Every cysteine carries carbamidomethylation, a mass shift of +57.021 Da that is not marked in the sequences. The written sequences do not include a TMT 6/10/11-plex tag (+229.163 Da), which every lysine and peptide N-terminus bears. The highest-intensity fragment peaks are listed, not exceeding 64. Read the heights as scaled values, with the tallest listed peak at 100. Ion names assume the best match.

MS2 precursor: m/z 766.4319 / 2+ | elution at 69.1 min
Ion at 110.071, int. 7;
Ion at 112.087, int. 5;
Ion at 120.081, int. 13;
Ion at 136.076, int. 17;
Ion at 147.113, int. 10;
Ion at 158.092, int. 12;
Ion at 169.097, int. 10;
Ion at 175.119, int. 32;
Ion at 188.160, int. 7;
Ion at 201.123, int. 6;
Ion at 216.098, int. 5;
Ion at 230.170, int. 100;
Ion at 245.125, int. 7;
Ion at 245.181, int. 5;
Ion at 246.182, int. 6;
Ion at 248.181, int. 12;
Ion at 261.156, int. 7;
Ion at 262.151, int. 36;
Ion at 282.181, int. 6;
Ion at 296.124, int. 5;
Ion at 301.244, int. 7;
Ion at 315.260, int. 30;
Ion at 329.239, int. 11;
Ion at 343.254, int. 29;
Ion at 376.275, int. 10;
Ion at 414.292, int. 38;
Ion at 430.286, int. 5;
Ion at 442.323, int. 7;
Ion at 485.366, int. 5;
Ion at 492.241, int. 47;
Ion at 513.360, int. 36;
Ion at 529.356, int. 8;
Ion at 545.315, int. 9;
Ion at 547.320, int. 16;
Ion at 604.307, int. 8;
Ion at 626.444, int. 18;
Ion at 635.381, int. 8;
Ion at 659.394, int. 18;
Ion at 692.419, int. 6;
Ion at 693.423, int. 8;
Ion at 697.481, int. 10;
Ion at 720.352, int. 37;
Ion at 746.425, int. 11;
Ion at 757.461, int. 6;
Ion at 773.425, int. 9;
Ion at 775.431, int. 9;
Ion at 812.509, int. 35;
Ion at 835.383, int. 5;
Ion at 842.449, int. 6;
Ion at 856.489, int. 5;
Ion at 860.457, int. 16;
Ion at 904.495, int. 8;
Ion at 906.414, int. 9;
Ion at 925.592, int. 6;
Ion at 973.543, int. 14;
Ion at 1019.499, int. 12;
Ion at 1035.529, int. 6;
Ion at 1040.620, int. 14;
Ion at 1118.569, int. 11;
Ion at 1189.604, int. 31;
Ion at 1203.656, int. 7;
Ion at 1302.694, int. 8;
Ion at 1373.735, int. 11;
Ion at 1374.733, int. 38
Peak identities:
* 175.119 = y1
* 262.151 = y2
* 492.241 = y4
* 720.352 = y6
* 835.383 = y7
* 906.414 = y8
* 1019.499 = y9
* 1118.569 = y10
* 1189.604 = y11
* 343.254 = b1
* 414.292 = b2
* 513.360 = b3
* 626.444 = b4
* 697.481 = b5
* 812.509 = b6
* 925.592 = b7
* 1040.620 = b8
* 158.092 = y1-NH3
* 245.125 = y2-NH3
* 315.260 = a1
* 485.366 = a3
* 112.087 = R-NH3 immonium
* 230.170 = whole tag
Best hit: IAVIADLDTESR (prob. 99%)
Modified residues: only the fixed ones
Elemental formula: C63[13C]4H115N16[15N]O23
Matched intensity: 59%
Residues whose order the peaks leave open: T9-E10

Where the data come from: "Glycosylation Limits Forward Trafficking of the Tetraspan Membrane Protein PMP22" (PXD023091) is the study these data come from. Biological source: Homo sapiens. The sample: strain: HEK293; material: cell lysate; treatment: anti-myc co-immunoprecipitation (PMP22 bait); extract: anti-myc immunoprecipitate; method: TMT 6-plex, MudPIT LC-MS/MS. enzyme=trypsin. MS/MS fragmentation: HCD.